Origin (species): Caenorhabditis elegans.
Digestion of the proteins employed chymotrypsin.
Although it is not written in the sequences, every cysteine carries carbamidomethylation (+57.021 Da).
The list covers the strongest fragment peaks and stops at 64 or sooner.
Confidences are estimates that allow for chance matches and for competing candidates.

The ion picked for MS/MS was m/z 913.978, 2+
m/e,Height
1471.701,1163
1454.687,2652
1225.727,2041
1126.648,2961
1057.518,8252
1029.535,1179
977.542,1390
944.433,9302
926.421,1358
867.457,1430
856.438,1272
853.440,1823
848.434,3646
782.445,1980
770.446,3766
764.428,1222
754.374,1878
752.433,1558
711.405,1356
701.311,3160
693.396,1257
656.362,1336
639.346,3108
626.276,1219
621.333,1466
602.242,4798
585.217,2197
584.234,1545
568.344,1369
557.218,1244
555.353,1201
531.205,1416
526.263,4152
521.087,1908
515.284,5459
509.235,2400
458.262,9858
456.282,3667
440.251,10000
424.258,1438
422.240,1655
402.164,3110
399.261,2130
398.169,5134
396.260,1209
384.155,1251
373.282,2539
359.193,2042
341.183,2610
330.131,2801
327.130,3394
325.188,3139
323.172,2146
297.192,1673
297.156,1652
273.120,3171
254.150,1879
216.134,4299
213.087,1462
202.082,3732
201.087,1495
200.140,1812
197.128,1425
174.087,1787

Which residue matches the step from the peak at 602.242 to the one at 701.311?
The step is 99.069; valine (V) has residue mass 99.068 and matches it.

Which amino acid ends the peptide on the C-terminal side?
Residue: leucine or isoleucine (L/I).

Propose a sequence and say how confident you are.
NSAEEAVKDIPDNAKLL, 99%

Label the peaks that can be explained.
a2 174.087, b2 202.082, b3 273.120, internal-PDN 327.130, internal-AEE 330.131, y3 373.282, b4-H2O 384.155, internal-PDNA 398.169, b4 402.164, internal-VKDI 456.282, internal-PDNAK 526.263, b5 531.205, b6-H2O 584.234, b6-NH3 585.217, b6 602.242, internal-PDNAKL 639.346, y6-NH3 656.362, b7 701.311, y7-H2O 752.433, y7 770.446, b16++ 848.434, b9-H2O 926.421, b9 944.433, b10 1057.518, y10 1126.648, y11 1225.727, b14 1454.687